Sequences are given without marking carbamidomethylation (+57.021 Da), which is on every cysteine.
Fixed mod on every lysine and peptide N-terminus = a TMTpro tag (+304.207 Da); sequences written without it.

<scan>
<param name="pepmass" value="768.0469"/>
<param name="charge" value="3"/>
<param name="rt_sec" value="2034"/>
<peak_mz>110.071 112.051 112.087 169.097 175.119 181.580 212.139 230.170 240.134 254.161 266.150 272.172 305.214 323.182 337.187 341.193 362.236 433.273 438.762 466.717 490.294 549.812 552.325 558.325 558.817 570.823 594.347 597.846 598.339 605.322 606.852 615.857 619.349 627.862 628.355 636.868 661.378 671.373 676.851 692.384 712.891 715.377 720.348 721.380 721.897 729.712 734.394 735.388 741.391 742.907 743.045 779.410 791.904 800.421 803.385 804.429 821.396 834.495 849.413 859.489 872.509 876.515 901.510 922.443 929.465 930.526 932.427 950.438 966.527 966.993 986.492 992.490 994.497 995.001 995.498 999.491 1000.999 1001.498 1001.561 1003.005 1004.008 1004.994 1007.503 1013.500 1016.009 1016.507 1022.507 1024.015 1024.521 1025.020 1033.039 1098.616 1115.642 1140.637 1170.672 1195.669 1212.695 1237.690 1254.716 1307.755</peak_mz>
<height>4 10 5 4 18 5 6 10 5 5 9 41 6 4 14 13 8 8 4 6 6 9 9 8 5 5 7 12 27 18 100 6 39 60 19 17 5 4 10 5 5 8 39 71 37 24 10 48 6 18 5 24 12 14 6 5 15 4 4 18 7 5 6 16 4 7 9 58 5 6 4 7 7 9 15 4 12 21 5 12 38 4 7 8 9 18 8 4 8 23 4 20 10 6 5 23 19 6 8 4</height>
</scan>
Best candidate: GAGDDTEPPAAPARPRS[Phospho]PR
Assignment confidence: 99%
Next best: none
Modified residues: phosphorylation on S17; Intensity explained: 36%; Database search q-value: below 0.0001; From protein: Voltage-dependent calcium channel beta subunit-associated regulatory protein (CBARP, Q8N350); Residues: 512-530; Order not shown by the fragments: P8-A11, P12-S17
Matched peaks:
| m/z | ion |
|---|---|
| 627.862 | y12-H3PO4²⁺ |
| 950.438 | b7 |
| 735.388 | prec-H3PO4³⁺ |
| 272.172 | y2 |
| 720.348 | b5 |
| 1016.507 | y8 |
| 175.119 | y1 |
| 605.322 | b4 |
| 742.907 | y14-H3PO4²⁺ |
| 922.443 | a7 |
| 821.396 | b6 |
| 800.421 | y15-H3PO4²⁺ |
| 337.187 | int(PPAA) |
| 341.193 | y3-H3PO4 |
| 676.851 | y12²⁺ |
| 266.150 | int(PPA) |
| 932.427 | b7-H2O |
| 433.273 | b2 |
| 362.236 | b1 |
| 1254.716 | y12-H3PO4 |
| 594.347 | y5-H3PO4 |
| 803.385 | b6-H2O |
| 966.993 | b17-H3PO4²⁺ |
| 305.214 | tag ion |
| 490.294 | b3 |
| 254.161 | y2-H2O |
| 112.087 | immonium R-NH3 |
| 240.134 | int(PAA) |
| 692.384 | y13-H3PO4²⁺ |
| 849.413 | y15²⁺ |
| 999.491 | y8-NH3 |

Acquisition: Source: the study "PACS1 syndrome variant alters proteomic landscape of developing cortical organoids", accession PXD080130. The specimen is from Homo sapiens. Recorded for this sample: material: cortical organoids. Protease: trypsin. Run on Orbitrap Fusion Lumos, fragmented with HCD.